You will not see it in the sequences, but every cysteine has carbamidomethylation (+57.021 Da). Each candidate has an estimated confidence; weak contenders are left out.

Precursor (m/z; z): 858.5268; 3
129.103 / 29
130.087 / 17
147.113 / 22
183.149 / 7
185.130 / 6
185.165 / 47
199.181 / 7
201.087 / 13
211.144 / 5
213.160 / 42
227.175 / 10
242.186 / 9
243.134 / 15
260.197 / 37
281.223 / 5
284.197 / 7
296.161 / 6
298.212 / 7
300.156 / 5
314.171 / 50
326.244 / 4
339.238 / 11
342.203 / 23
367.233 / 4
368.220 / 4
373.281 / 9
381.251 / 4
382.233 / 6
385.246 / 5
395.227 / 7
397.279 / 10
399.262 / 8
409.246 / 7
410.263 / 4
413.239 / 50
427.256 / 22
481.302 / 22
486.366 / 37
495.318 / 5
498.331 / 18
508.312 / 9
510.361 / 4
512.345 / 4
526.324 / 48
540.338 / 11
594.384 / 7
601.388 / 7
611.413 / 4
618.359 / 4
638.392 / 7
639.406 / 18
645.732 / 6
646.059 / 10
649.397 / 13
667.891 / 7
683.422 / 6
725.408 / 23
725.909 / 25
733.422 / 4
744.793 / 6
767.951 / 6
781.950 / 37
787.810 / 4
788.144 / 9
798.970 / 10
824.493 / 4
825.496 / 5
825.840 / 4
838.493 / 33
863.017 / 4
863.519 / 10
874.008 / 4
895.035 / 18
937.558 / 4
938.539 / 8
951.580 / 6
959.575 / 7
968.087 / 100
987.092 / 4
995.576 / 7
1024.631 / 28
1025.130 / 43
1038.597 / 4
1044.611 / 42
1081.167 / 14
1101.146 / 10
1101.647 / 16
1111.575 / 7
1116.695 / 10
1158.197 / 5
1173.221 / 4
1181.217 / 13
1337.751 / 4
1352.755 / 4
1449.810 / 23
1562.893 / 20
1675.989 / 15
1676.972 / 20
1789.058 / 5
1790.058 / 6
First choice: VLEALLPLKGLEERVAAAVDLIIK (confidence 99%)
PTMs: none | Calculated monoisotopic mass: 2572.5568 Da | Intensity explained: 67% | Measured neutral mass: 2572.559 Da | Order not fixed by the main ion series: V1-L2, P7-L8, G10-E12, E13-A18
Annotated peaks:
  147.113 y1
  260.197 y2
  373.281 y3
  486.366 y4
  601.388 y5
  649.397 y12^2+
  798.970 y15^2+
  863.017 y16^2+
  968.087 y18^2+
  1024.631 y19^2+
  1081.167 y20^2+
  1116.695 y21^2+
  744.793 y21^3+
  1181.217 y22^2+
  787.810 y22^3+
  213.160 b2
  342.203 b3
  413.239 b4
  526.324 b5
  639.406 b6
  937.558 b18^2+
  987.092 b19^2+
  1044.611 b20^2+
  1101.146 b21^2+
  129.103 y1-H2O
  130.087 y1-NH3
  242.186 y2-H2O
  959.575 y18-NH3^2+
  395.227 b4-H2O
  508.312 b5-H2O
  185.165 a2
  385.246 a4
  498.331 a5
  611.413 a6
  183.149 LP-CO internal
  185.130 AL internal
  199.181 LL-CO internal
  201.087 EA internal
  211.144 LP internal
  227.175 LL internal
  243.134 LE internal
  296.161 LEA-H2O internal
  298.212 ALL internal
  300.156 GLE internal
  314.171 LEA internal
  339.238 PLK internal
  427.256 LEAL internal
  638.392 PLKGLE internal
  788.144 y22^3+ isotope
  1025.130 y19^2+ isotope
  1101.647 b21^2+ isotope

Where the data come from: Biological source: Homo sapiens. The proteins had been digested by trypsin. Fragmentation technique: HCD.